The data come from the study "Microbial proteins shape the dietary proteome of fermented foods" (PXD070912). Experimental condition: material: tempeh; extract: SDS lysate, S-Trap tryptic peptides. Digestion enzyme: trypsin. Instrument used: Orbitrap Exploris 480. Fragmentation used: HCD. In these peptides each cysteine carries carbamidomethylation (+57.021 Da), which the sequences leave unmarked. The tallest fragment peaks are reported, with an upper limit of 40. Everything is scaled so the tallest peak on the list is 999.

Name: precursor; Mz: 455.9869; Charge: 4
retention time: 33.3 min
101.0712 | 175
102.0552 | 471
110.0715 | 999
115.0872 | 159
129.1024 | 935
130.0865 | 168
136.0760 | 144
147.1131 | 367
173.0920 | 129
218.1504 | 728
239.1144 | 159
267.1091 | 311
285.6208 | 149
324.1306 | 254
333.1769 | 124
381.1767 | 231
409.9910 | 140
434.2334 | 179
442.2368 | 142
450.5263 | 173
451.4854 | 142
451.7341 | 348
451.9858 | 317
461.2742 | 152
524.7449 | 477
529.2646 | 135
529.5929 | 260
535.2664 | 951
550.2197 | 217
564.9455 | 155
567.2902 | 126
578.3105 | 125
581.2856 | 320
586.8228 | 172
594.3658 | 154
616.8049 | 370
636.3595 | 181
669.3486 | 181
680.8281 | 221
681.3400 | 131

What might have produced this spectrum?
HEGPEVNREIAQKDAK (99%)

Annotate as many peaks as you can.
110.0715 (imm H), 535.2664 (b14+++), 129.1024 (y1-H2O), 218.1504 (y2), 524.7449 (b9++), 102.0552 (imm E), 616.8049 (b11++), 147.1131 (y1), 451.7341 (precursor-NH3++++), 581.2856 (b10++), 451.9858 (precursor-NH3++++ 13C), 267.1091 (b2), 324.1306 (b3), 680.8281 (b12++), 636.3595 (y11++), 101.0712 (imm Q), 586.8228 (y10++), 130.0865 (y1-NH3), 239.1144 (a2), 461.2742 (y4), 451.4854 (precursor-H2O++++), 578.3105 (y10-NH3++), 333.1769 (y3)

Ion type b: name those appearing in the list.
b2, b3, b9, b10, b11, b12 and b14.

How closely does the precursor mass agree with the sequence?
Expected m/z 455.9867; deviation +0.4 ppm.

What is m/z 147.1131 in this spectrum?
The peak at m/z 147.1131 is y1: the last residue (K), charge 1+.

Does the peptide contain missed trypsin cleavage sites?
Yes: after R8 and K13 (2 in all).